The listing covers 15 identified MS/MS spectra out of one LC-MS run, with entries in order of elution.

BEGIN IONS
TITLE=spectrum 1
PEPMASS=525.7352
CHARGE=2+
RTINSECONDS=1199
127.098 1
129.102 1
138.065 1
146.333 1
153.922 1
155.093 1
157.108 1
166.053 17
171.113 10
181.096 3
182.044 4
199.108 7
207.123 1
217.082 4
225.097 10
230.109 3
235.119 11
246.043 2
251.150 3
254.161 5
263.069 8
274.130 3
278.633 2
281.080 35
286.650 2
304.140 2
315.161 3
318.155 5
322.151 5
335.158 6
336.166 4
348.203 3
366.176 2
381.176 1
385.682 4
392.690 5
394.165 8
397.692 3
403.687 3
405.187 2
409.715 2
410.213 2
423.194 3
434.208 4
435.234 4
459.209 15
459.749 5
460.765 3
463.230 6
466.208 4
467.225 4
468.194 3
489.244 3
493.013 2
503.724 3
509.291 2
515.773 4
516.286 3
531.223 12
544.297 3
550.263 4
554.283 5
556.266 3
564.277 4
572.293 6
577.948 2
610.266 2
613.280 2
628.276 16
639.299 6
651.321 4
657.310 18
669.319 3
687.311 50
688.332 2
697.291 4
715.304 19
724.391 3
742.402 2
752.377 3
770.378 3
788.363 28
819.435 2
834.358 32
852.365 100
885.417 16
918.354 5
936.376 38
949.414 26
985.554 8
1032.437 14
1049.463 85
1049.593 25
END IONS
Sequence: TPHSPHIDM[Oxidation], probability 99%
Modifications: oxidation on M9; Molecular formula: C44H67N13O15S; Organism: Homo sapiens; Stretches of unproven order: none
Identified fragments:
* 166.053 = y1
* 171.113 = a2
* 181.096 = b2-H2O
* 199.108 = b2
* 207.123 = int(PH-CO)
* 217.082 = y2-CH4SO
* 225.097 = int(HS)
* 235.119 = int(PH)
* 251.150 = int(HI)
* 263.069 = y2-H2O
* 281.080 = y2
* 304.140 = int(PHS-H2O)
* 318.155 = b3-H2O
* 322.151 = int(PHS)
* 336.166 = b3
* 348.203 = int(PHI)
* 366.176 = int(HID)
* 394.165 = y3
* 405.187 = b4-H2O
* 423.194 = b4
* 434.208 = b8-H2O^2
* 435.234 = int(SPHI)
* 459.209 = int(HSPH)
* 463.230 = int(PHID)
* 466.208 = y8-H2O^2
* 467.225 = y4-CH4SO
* 531.223 = y4
* 564.277 = y5-CH4SO
* 610.266 = y5-H2O
* 628.276 = y5
* 639.299 = b6-H2O
* 657.310 = b6
* 697.291 = y6-H2O
* 715.304 = y6
* 752.377 = b7-H2O
* 788.363 = y7-CH4SO
* 834.358 = y7-H2O
* 852.365 = y7
* 885.417 = b8
* 949.414 = y8

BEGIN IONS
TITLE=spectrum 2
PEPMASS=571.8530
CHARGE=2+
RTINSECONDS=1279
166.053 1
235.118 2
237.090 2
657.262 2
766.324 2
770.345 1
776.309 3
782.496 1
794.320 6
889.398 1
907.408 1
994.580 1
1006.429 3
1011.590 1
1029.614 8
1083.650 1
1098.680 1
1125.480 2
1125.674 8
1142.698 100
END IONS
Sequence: RVRELKQTL, probability 90%
Modifications: none; Molecular formula: C49H91N17O14; Organism: Homo sapiens; Stretches of unproven order: R1-K6, Q7-T8
Identified fragments:
* 782.496 = b6
* 994.580 = b8-NH3
* 1011.590 = b8
* 1142.698 = precursor
Likely also present: HPYDSGHIAM[Oxidation] (2+), giving y1 166.053, b2 235.118, y2 237.090, b6 657.262, b7 794.320, b8 907.408, y9 1006.429

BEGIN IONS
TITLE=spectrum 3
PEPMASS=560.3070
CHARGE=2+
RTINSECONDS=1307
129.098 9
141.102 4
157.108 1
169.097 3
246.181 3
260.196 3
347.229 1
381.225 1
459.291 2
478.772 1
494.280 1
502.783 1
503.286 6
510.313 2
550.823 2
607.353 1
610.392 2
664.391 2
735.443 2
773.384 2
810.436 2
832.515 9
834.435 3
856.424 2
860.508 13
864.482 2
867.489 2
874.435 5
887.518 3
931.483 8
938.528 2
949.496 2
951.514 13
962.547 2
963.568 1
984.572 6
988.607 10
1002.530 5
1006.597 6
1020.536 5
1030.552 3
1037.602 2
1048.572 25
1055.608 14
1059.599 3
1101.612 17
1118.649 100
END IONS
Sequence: APSEKM[Oxidation]ITKV, probability 99%
Modifications: oxidation on M6; Molecular formula: C48H86N12O16S; Organism: Homo sapiens; Stretches of unproven order: M6-I7
Identified fragments:
* 141.102 = a2
* 169.097 = b2
* 246.181 = y2
* 347.229 = y3
* 607.353 = y5
* 735.443 = y6
* 773.384 = b7
* 810.436 = b8-CH4SO
* 856.424 = b8-H2O
* 864.482 = y7
* 874.435 = b8
* 887.518 = y8-CH4SO
* 938.528 = b9-CH4SO
* 951.514 = y8
* 984.572 = y9-CH4SO
* 1002.530 = b9
* 1030.552 = y9-H2O
* 1048.572 = y9

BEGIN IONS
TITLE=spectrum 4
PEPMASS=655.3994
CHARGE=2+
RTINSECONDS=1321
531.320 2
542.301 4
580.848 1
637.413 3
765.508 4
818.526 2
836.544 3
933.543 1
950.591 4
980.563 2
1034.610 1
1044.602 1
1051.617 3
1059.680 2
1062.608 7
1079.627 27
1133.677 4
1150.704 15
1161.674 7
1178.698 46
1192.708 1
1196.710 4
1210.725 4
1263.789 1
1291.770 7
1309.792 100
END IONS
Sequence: VPRKGVKANEVL, probability 99%
Modifications: none; Molecular formula: C58H104N18O16; Organism: Homo sapiens; Stretches of unproven order: P2-V6
Identified fragments:
* 580.848 = b11-H2O^2
* 637.413 = b6
* 765.508 = b7
* 836.544 = b8
* 950.591 = b9
* 1062.608 = b10-NH3
* 1079.627 = b10
* 1150.704 = a11
* 1161.674 = b11-NH3
* 1178.698 = b11
* 1192.708 = y11-H2O
* 1210.725 = y11
* 1309.792 = precursor

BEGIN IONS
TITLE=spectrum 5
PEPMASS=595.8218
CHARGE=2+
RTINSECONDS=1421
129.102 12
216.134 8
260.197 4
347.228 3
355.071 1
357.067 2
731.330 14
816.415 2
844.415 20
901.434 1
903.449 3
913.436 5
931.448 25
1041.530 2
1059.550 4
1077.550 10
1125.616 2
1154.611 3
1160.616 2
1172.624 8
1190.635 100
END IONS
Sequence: SPRSSSEISKL, probability 90%
Modifications: none; Molecular formula: C49H87N15O19; Organism: Homo sapiens; Stretches of unproven order: S1-E7
Identified fragments:
* 260.197 = y2
* 347.228 = y3
* 731.330 = b7
* 816.415 = a8
* 844.415 = b8
* 903.449 = a9
* 913.436 = b9-H2O
* 931.448 = b9
* 1041.530 = b10-H2O
* 1059.550 = b10
* 1190.635 = precursor

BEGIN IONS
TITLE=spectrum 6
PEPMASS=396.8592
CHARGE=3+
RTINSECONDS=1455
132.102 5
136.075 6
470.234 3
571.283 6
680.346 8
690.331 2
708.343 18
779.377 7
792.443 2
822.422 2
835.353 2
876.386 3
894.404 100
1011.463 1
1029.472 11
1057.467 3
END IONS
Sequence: RPSETHADYL, probability 99%
Modifications: none; Molecular formula: C51H77N15O18; Organism: Homo sapiens; Stretches of unproven order: R1-E4
Identified fragments:
* 132.102 = y1
* 136.075 = immonium Y
* 470.234 = b4
* 571.283 = b5
* 680.346 = a6
* 690.331 = b6-H2O
* 708.343 = b6
* 779.377 = b7
* 876.386 = b8-H2O
* 894.404 = b8
* 1029.472 = a9
* 1057.467 = b9

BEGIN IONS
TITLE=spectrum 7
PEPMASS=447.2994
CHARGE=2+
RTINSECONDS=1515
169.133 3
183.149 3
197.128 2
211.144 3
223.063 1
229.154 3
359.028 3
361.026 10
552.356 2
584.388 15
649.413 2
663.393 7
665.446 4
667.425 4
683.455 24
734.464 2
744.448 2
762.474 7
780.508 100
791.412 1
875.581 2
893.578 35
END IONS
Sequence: LPVARKPL, probability 85%; LPVPRAKI, probability 10%
Modifications: none; Molecular formula: C42H76N12O9; Organism: Homo sapiens; Stretches of unproven order: A4-K6, P7-L8
Identified fragments for the leading candidate:
* 169.133 = int(PV-CO)
* 183.149 = a2
* 197.128 = int(PV)
* 211.144 = b2
* 229.154 = y2
* 584.388 = y5
* 649.413 = int(PVARKP)
* 665.446 = b6
* 683.455 = y6
* 780.508 = y7

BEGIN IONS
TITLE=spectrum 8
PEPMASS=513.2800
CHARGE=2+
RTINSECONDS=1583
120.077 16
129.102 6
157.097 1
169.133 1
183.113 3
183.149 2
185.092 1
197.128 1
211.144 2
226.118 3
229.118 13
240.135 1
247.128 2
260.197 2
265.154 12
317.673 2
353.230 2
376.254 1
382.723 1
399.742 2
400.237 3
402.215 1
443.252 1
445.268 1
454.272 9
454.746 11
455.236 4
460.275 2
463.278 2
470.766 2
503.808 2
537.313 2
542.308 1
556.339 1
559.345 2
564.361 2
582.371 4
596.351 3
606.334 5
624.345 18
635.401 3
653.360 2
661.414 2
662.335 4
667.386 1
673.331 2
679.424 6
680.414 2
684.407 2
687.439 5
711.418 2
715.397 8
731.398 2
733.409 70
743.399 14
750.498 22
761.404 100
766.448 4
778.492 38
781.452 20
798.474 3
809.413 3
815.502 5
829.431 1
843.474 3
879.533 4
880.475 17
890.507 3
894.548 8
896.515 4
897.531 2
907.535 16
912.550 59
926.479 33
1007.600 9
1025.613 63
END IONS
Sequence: VPRPSSHFV, probability 99%
Modifications: none; Molecular formula: C47H72N14O12; Organism: Homo sapiens; Stretches of unproven order: P4-S5, F8-V9
Identified fragments:
* 169.133 = a2
* 197.128 = b2
* 265.154 = y2
* 353.230 = b3
* 402.215 = y3
* 455.236 = y8-NH3^2
* 537.313 = b5
* 596.351 = a6
* 606.334 = b6-H2O
* 624.345 = b6
* 662.335 = int(PRPSSH)
* 673.331 = y6
* 733.409 = a7
* 743.399 = b7-H2O
* 761.404 = b7
* 829.431 = y7
* 926.479 = y8
Likely also present: KPRVTPVEV (2+), giving y2 247.128, y4 443.252, b5 582.371, b6 679.424, b7 778.492, y8 896.515, b8 907.535

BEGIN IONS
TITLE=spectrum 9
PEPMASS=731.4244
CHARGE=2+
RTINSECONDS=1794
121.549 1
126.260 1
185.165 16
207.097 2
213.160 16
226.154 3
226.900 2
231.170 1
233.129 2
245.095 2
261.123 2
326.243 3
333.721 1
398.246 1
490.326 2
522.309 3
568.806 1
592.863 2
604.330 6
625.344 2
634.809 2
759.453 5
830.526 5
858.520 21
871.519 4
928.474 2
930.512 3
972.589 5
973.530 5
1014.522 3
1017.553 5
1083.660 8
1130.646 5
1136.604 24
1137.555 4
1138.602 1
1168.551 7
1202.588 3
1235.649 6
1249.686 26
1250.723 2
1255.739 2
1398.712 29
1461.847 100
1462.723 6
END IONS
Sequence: VIIYNRVPKTAST, probability 99%
Modifications: none; Molecular formula: C66H112N18O19; Organism: Homo sapiens; Stretches of unproven order: V1-I2, N5-R6, P8-K9, S12-T13
Identified fragments:
* 185.165 = a2
* 207.097 = y2
* 213.160 = b2
* 326.243 = b3
* 568.806 = y10^2
* 592.863 = b10^2
* 604.330 = y6
* 625.344 = y11^2
* 759.453 = b6
* 830.526 = a7
* 858.520 = b7
* 973.530 = y9
* 1083.660 = b9
* 1136.604 = y10
* 1249.686 = y11
* 1255.739 = b11
* 1461.847 = precursor

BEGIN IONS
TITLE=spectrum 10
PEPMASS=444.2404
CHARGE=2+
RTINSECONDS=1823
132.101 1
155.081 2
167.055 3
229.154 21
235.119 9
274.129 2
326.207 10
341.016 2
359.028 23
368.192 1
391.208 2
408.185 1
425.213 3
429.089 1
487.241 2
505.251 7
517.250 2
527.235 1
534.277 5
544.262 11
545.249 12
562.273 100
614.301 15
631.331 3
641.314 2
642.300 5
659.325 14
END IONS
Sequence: HPGVNGPPL, probability 99%
Modifications: none; Molecular formula: C40H62N12O11; Stretches of unproven order: H1-P2, G3-V4
Identified fragments:
* 132.101 = y1
* 155.081 = int(PG)
* 229.154 = y2
* 235.119 = b2
* 274.129 = b3-H2O
* 326.207 = y3
* 368.192 = int(PGVN)
* 391.208 = b4
* 425.213 = int(PGVNG)
* 487.241 = b5-H2O
* 505.251 = b5
* 534.277 = a6
* 544.262 = b6-H2O
* 545.249 = b6-NH3
* 562.273 = b6
* 631.331 = a7
* 641.314 = b7-H2O
* 642.300 = b7-NH3
* 659.325 = b7

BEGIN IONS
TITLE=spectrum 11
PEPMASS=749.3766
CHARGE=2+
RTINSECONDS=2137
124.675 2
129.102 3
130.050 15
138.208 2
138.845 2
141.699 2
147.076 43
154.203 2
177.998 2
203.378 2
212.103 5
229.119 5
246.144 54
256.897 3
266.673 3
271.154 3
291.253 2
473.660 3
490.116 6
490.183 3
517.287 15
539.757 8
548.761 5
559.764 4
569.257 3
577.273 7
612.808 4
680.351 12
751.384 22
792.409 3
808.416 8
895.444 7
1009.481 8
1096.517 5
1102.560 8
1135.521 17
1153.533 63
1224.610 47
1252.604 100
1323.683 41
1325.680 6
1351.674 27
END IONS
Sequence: NRFVYAGSNSGVVQ, probability 99%
Modifications: none; Molecular formula: C65H100N20O21; Organism: Homo sapiens; Stretches of unproven order: N1-R2, F3-V4
Identified fragments:
* 130.050 = y1-NH3
* 147.076 = y1
* 229.119 = y2-NH3
* 246.144 = y2
* 271.154 = b2
* 517.287 = b4
* 539.757 = b10-H2O^2
* 548.761 = b10^2
* 577.273 = b11^2
* 680.351 = b5
* 751.384 = b6
* 808.416 = b7
* 895.444 = b8
* 1009.481 = b9
* 1096.517 = b10
* 1135.521 = b11-H2O
* 1153.533 = b11
* 1224.610 = a12
* 1252.604 = b12
* 1323.683 = a13
* 1351.674 = b13

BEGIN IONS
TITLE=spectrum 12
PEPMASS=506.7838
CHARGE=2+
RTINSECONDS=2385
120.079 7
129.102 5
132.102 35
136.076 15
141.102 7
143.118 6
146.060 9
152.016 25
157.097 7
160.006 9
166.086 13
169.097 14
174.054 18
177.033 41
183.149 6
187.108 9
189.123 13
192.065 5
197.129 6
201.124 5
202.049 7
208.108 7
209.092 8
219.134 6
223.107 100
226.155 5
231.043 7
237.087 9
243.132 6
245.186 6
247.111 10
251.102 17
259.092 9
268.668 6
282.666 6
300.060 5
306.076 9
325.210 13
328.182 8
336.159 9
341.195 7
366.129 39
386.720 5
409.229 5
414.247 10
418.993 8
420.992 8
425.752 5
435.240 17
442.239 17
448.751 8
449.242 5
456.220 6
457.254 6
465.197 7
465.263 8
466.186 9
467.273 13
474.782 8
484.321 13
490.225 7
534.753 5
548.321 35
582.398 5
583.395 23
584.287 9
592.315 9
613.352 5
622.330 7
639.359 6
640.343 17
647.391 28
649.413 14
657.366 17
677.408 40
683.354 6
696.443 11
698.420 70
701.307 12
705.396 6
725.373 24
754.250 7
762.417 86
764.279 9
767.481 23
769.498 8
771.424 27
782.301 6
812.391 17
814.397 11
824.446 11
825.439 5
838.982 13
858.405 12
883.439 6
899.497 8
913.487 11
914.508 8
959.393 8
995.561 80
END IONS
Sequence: VPRNPIM[Oxidation]GL, probability 90%
Modifications: oxidation on M7; Molecular formula: C44H77N13O12S; Organism: Homo sapiens; Stretches of unproven order: R3-N4
Identified fragments:
* 132.102 = y1
* 189.123 = y2
* 197.129 = b2
* 282.666 = b5^2
* 336.159 = y3
* 449.242 = y4
* 457.254 = y8^2
* 467.273 = b4
* 474.782 = precursor-CH4SO^2
* 649.413 = a6
* 677.408 = b6
* 824.446 = b7
* 913.487 = y8

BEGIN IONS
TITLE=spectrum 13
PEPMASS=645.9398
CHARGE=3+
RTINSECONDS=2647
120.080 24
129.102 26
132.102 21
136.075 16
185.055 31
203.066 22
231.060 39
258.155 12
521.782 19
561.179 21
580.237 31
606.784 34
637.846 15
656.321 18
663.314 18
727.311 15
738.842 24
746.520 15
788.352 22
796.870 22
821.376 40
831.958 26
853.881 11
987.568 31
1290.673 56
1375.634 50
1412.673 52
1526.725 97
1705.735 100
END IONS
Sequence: DDDNTYSRELFEEM[Oxidation]R, probability 90%
Modifications: oxidation on M14; Molecular formula: C79H118N22O33S; Organism: Homo sapiens; Stretches of unproven order: D3-N4, S7-L10, E12-R15
Identified fragments:
* 120.080 = immonium F
* 136.075 = immonium Y
* 203.066 = a2
* 231.060 = b2
* 258.155 = y2-CH4SO
* 561.179 = b5
* 580.237 = y4
* 606.784 = y9^2
* 727.311 = y5
* 738.842 = y11^2
* 1375.634 = y10
* 1412.673 = y11-CH4SO
* 1526.725 = y12-CH4SO
* 1705.735 = y13

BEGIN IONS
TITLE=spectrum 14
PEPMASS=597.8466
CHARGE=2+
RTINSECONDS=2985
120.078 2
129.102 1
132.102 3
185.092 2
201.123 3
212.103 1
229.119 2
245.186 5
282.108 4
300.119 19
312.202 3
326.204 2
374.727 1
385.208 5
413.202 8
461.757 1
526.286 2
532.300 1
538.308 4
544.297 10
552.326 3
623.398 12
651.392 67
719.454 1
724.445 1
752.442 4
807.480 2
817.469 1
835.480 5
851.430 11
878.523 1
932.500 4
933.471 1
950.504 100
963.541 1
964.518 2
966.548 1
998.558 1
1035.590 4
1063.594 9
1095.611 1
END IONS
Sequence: VPRNALPSDLL, probability 99%
Modifications: none; Molecular formula: C53H91N15O16; Organism: Homo sapiens; Stretches of unproven order: R3-A5
Identified fragments:
* 132.102 = y1
* 185.092 = int(PS)
* 201.123 = int(DL-CO)
* 229.119 = int(DL)
* 245.186 = y2
* 282.108 = int(PSD-H2O)
* 300.119 = int(PSD)
* 326.204 = b6^2
* 374.727 = b7^2
* 413.202 = int(LPSD)
* 526.286 = y5-H2O
* 532.300 = b10^2
* 538.308 = b5
* 544.297 = y5
* 552.326 = int(PRNAL)
* 623.398 = a6
* 651.392 = b6
* 807.480 = a8
* 817.469 = b8-H2O
* 835.480 = b8
* 932.500 = b9-H2O
* 933.471 = b9-NH3
* 950.504 = b9
* 998.558 = y9
* 1035.590 = a10
* 1063.594 = b10
* 1095.611 = y10

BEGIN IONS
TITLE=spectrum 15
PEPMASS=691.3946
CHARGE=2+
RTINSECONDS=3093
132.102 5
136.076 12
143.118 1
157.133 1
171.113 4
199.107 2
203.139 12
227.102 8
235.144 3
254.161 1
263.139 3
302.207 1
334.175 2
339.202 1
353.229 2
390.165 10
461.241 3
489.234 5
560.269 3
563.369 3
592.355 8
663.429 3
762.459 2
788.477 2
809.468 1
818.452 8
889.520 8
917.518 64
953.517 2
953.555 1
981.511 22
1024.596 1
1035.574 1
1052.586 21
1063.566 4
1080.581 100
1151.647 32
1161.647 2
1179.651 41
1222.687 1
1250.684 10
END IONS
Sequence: VPRPLQPEYVAL, probability 99%
Modifications: none; Molecular formula: C65H104N16O17; Organism: Homo sapiens; Stretches of unproven order: V1-R3, P4-L5, Q6-P7
Identified fragments:
* 132.102 = y1
* 136.076 = immonium Y
* 143.118 = int(VA-CO)
* 171.113 = int(VA)
* 199.107 = int(PE-CO)
* 203.139 = y2
* 227.102 = int(PE)
* 235.144 = int(YV-CO)
* 254.161 = int(PR)
* 263.139 = int(YV)
* 302.207 = y3
* 334.175 = int(YVA)
* 339.202 = int(PLQ)
* 353.229 = b3
* 390.165 = int(PEY)
* 489.234 = int(PEYV)
* 560.269 = int(PEYVA)
* 563.369 = b5
* 592.355 = int(PRPLQ)
* 788.477 = b7
* 889.520 = a8
* 917.518 = b8
* 1052.586 = a9
* 1080.581 = b9
* 1161.647 = b10-H2O
* 1179.651 = b10
* 1222.687 = a11
* 1250.684 = b11

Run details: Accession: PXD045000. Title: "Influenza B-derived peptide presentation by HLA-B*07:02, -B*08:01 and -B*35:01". The sample comes from Homo sapiens. The study identifies influenza B virus peptides presented by HLA-B*07:02, -B*08:01 and -B*35:01, using C1R B-lymphoblastoid cells transfected with each allele, infected with influenza B or left uninfected, and profiling HLA class I immunopeptidomes. This deposit holds the uninfected C1R.B*07:02 and C1R.B*35:01 samples, each split into 9 peptide fraction pools. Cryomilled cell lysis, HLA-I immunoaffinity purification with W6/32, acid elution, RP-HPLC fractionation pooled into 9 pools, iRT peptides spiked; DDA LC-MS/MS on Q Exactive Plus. The sample: strain: C1R.B*07:02; material: B-lymphoblastoid cells; genotype: transfected with HLA-B*07:02; treatment: uninfected; extract: HLA class I peptides immunopurified with W6/32 antibody; fraction: pool 2. Prep note: protease digestion skipped.